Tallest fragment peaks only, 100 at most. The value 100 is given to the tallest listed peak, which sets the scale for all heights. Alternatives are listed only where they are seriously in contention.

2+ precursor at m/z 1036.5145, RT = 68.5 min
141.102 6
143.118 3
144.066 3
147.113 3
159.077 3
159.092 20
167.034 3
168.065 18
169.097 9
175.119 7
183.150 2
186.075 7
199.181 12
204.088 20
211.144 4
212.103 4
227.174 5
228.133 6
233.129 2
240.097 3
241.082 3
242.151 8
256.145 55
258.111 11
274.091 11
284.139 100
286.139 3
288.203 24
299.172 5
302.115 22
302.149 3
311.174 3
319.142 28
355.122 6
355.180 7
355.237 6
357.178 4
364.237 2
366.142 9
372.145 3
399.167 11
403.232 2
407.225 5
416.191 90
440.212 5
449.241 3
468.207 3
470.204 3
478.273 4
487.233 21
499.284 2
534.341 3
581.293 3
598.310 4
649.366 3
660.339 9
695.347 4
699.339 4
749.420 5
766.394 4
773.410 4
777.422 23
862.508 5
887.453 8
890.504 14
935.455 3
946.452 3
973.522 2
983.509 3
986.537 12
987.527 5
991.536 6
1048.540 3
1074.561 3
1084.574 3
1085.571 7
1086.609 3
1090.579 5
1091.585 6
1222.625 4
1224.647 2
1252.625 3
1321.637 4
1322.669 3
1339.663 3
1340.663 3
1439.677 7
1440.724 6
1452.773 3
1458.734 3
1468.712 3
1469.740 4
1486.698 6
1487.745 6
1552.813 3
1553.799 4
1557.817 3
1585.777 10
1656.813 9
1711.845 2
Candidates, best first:
  LQDGLLHITTC[Carbamidomethyl]SFVAPWN (99%)
Elemental formula: C94H142N24O27S
Theoretical neutral mass: 2071.0197 Da
Precursor mass error: -2.5 ppm
Share of listed intensity explained: 34%
Cleavages seen: 9 of 17
Species: Homo sapiens
Neutral mass: 2071.014 Da
Specificity: one end was not made by the enzyme
Order not shown by the fragments: L1-Q2, G4-H7, T9-C11, F13-V14, W17-N18
Peak assignments: 159.092 W immonium | 242.151 b_2 | 286.139 int. DGL | 302.115 y_2-NH3 | 319.142 y_2 | 357.178 b_3 | 399.167 y_3-NH3 | 416.191 y_3 | 470.204 y_4-NH3 | 487.233 y_4 | 777.422 b_7 | 862.508 a_8 | 890.504 b_8 | 1252.625 b_11 | 1321.637 b_12-H2O | 1339.663 b_12 | 1340.663 b_12 isotope | 1468.712 b_13-H2O | 1585.777 b_14 | 1656.813 b_15

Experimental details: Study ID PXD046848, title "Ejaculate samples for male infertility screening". Sample source (organism): Homo sapiens. Experimental condition: material: whole ejaculate; clinical group: healthy normozoospermic fertile. The proteins underwent trypsin digestion. Tandem mass spectra were obtained on Q Exactive HF.